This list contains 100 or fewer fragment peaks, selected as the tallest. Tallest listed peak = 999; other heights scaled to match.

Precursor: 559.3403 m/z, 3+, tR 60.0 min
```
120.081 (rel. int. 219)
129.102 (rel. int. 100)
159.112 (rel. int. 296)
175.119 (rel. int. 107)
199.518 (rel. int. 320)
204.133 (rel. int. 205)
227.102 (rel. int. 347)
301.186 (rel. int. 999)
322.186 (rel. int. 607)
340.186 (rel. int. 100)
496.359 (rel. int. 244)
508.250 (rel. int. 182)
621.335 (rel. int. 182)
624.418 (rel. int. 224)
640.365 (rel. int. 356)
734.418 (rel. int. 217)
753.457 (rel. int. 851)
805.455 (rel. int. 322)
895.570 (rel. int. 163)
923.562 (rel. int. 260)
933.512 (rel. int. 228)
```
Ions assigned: y1-H2O = 129.102, y2 = 204.133, internal PE = 227.102, y3 = 301.186, internal LPE = 340.186, b4 = 496.359, b5 = 624.418, y6 = 640.365, b6 = 753.457, a8 = 895.570, b8 = 923.562
Putative peptide: RLLLQEVALPEIPGK
Confidence: 0.99
Formula: C77H134N20O21; Cleavages seen: 7 of 14; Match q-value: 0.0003; Protein match: Pregnancy zone protein (LOC506828, F1MJK3); Position in protein: 1311-1325; Species: Bos taurus; Precursor neutral mass: 1674.999 Da; Stretches of unproven order: R1-L4, V7-A8, P10-I12, G14-K15
Probable co-eluting peptide: SVQALIADFR, charge 2, m/z 560.31; its peaks: y1 = 175.119, y2 = 322.186, y4 = 508.250, y5 = 621.335, y6 = 734.418, y7 = 805.455, y8 = 933.512

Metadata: Biological source: Bos taurus. Experimental condition: strain: TBL20 (BL20 infected with Theileria annulata Hissar); material: extracellular vesicles from culture supernatant; treatment: Theileria annulata infection; time: 12 hours conditioning; medium: RPMI with 20% EV-depleted fetal calf serum; extract: ultracentrifugation EV pellet, tryptic digest. Protein cleavage by trypsin. The mass spectrometer used for acquisition was Q Exactive.